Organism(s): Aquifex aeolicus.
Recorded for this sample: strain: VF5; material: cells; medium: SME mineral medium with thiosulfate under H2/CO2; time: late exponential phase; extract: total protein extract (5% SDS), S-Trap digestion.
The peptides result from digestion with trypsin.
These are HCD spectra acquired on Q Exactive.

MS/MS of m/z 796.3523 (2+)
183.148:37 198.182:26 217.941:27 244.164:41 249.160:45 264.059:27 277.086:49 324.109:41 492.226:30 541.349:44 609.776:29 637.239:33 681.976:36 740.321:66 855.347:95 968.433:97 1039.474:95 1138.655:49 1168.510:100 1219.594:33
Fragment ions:
m/z 740.32: y6
m/z 855.35: y7 +D
m/z 968.43: y8 +L
m/z 1039.47: y9 +A
m/z 1168.51: y10 +E
m/z 249.16: a2
m/z 277.09: int. M[Oxidation]E
Proposed peptides:
1) YLM[Oxidation]EALDAYDSER - 0.90
Modifications: oxidation on M3
Elemental formula: C68H102N16O26S
Monoisotopic mass: 1590.6872 Da
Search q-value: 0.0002
Protein's organism: Aquifex aeolicus
Precursor neutral mass: 1590.690 Da